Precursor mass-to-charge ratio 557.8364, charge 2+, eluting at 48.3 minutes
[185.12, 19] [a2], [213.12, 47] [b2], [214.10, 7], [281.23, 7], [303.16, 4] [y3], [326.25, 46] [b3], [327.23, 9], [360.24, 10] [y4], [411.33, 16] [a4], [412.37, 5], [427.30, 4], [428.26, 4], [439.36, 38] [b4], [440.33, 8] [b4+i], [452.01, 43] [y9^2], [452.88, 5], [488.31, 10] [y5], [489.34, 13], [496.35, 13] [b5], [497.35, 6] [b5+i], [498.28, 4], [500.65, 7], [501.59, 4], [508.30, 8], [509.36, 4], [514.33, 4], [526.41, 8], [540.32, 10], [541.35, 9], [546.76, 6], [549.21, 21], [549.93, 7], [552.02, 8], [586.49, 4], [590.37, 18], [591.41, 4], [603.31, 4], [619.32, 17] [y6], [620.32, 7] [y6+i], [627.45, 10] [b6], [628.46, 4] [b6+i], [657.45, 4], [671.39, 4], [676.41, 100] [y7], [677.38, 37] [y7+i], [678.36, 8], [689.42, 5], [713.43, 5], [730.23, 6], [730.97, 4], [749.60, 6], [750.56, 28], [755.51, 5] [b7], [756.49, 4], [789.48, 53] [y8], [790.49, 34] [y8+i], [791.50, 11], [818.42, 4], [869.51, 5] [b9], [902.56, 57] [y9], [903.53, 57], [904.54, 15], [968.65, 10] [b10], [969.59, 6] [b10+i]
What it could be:
- LVIIGMQGGVK [99%]
Modifications: none
Molecular formula: C50H91N13O13S
Explained intensity: 64%
Backbone bonds with an ion: 9 of 10
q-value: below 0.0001
Precursor neutral mass: 1113.658 Da
Residues the ladder does not order: L1-V2

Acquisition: Biological source: Cutibacterium granulosum DSM 20700. The peptides come from proteins digested with trypsin. Which instrument and fragmentation? Orbitrap Fusion Lumos and CID. Fragment masses are of low resolution, good to about 0.5 m/z.